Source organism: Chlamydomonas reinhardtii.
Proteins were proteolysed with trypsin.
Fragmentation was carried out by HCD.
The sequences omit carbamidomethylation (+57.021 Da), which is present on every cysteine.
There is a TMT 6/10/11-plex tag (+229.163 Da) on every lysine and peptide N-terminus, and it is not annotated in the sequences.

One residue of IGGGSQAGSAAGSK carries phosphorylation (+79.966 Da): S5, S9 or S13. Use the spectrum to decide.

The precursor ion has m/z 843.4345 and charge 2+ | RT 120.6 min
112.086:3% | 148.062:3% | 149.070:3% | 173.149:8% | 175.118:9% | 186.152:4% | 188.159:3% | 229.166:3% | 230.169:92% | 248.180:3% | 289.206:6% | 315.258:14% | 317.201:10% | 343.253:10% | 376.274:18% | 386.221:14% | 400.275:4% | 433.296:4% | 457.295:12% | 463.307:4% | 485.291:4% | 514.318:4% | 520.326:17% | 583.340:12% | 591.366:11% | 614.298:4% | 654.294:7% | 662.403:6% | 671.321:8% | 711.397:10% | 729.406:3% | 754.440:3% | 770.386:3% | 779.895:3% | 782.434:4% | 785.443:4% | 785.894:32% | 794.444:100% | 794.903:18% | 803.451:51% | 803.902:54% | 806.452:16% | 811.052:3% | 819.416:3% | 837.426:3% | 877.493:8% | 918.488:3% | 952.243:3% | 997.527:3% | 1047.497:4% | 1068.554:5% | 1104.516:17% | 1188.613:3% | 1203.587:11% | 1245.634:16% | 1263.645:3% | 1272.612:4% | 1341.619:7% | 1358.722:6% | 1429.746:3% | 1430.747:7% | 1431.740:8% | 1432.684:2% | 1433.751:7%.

Looking at y7 at 806.452 and y8 at 877.493, the match is with S5, not with S9. It is S5, and not S13, that fits y3 at 520.326, y4 at 591.366 and y7 at 806.452. Site assignment: S5 (IGGGS(+79.97)QAGSAAGSK).

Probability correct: 99%
Labelled peaks:
ion	m/z
y1	376.274
y2	463.307
y3	520.326
y4	591.366
y5	662.403
y7	806.452
y8	877.493
b1	343.253
b2	400.275
b3	457.295
b4	514.318
y12-H3PO4	1188.613
y13-H3PO4	1245.634
b5-H3PO4	583.340
b6-H3PO4	711.397
b7-H3PO4	782.434
b10-H3PO4	997.527
b11-H3PO4	1068.554
a1	315.258
precursor-H3PO4++	794.444
whole tag	230.169